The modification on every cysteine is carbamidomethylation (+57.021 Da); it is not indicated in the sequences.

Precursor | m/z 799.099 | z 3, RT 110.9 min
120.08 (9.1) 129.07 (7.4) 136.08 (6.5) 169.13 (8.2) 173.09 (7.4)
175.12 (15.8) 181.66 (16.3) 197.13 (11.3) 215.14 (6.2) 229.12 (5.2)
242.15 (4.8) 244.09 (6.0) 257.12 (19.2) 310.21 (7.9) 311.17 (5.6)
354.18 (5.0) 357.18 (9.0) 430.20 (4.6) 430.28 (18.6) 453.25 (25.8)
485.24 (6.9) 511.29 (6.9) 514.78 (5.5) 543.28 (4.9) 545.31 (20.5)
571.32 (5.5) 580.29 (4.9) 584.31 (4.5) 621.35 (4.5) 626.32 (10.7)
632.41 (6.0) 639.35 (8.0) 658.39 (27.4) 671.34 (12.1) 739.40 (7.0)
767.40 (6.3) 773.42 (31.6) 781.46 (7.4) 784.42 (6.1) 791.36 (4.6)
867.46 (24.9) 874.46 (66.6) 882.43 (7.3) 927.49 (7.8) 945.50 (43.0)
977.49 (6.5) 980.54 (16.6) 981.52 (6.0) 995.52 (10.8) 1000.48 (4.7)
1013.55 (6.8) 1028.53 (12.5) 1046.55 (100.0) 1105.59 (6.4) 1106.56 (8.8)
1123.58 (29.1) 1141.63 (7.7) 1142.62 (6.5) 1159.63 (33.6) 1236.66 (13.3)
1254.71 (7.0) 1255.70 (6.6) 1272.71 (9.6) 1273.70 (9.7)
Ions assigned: {"y1": 175.12, "y4": 430.28, "y5": 545.31, "y6": 658.39, "y7": 773.42, "y8": 874.46, "y9": 945.50, "y10": 1046.55, "y11": 1159.63, "y12": 1272.71, "b2": 129.07, "b3": 257.12, "b4": 354.18, "b5": 453.25, "b7": 639.35, "b9": 882.43, "b10": 995.52, "b11": 1123.58, "b12": 1236.66, "y9-H2O": 927.49, "y10-H2O": 1028.53, "y10-H2O++": 514.78, "y11-H2O": 1141.63, "y11-NH3": 1142.62, "y12-H2O": 1254.71, "y12-NH3": 1255.70, "b11-NH3": 1106.56, "int. PV-CO": 169.13, "int. TA": 173.09, "int. PV": 197.13, "int. IT": 215.14, "int. DL": 229.12, "int. LQ": 242.15, "int. QD": 244.09, "int. QDL": 357.18, "int. QDLQ": 485.24, "int. PVSVQ": 511.29, "int. PVSVQD": 626.32, "y12 isotope": 1273.70}
Top candidate: AGQPVSVQDLQIITATDIDAAIR
Confidence: almost certain
Runners-up: n/a
Modified residues: none
Elemental formula: C103H175N29O36
Calculated mass: 2394.2755 Da
From protein: ESX-2 secretion system protein EccA2 (eccA2, P9WPH7)
Location: 583-605
Protein's organism: Mycobacterium tuberculosis
Neutral mass: 2394.275 Da
Order not shown by the fragments: A1-G2, S6-V7, Q8-D9, A20-I22

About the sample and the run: Source organism: Mycobacterium tuberculosis H37Rv. Protein digestion was performed with trypsin. Note that the instrument was Orbitrap Eclipse.